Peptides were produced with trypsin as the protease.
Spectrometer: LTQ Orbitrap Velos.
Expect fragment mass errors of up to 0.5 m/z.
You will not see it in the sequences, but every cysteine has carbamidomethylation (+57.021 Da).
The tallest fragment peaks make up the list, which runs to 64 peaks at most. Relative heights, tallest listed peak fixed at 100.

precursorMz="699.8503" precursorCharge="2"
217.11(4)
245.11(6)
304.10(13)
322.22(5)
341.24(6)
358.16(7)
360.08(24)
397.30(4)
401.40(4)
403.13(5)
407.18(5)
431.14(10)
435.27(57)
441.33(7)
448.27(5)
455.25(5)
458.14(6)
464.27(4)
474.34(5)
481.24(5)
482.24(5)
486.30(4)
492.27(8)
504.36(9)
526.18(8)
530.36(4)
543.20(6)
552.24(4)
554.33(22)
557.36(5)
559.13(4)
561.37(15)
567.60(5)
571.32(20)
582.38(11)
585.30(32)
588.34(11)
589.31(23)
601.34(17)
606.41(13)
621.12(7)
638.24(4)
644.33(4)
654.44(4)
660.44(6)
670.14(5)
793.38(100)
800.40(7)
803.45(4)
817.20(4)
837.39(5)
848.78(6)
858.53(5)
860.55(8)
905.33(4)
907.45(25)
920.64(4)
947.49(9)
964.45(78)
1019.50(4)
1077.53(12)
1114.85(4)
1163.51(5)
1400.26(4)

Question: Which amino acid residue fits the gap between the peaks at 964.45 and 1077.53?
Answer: Spacing 113.08 -> leucine or isoleucine (L/I), residue mass 113.08.

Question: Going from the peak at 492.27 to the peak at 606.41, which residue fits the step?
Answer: The two peaks differ by 114.14; this matches asparagine (N), residue mass 114.04.

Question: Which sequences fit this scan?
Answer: ASYLGNPNFPYR
Posterior probability: 0.99

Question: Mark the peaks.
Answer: 793.38 = y6+, 964.45 = y8+, 435.27 = y3+ or b4+, 907.45 = y7+, 589.31 = b6-NH3+, 304.10 = b3-H2O+, 606.41 = b6+, 1077.53 = y9+, 588.34 = b6-H2O+, 582.38 = y4+, 947.49 = y8-NH3+ or b9-NH3+, 492.27 = b5+, 800.40 = b8-NH3+, 474.34 = b5-H2O+, 322.22 = b3+, 407.18 = a4+, 464.27 = a5+, 397.30 = y6++

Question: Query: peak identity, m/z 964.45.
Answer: That's y8+ at m/z 964.45, in other words the last 8 residues (GNPNFPYR), charge 1+.

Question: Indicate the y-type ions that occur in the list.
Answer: y4, y6, y7, y8 and y9.

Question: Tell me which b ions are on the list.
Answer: b3, b5 and b6.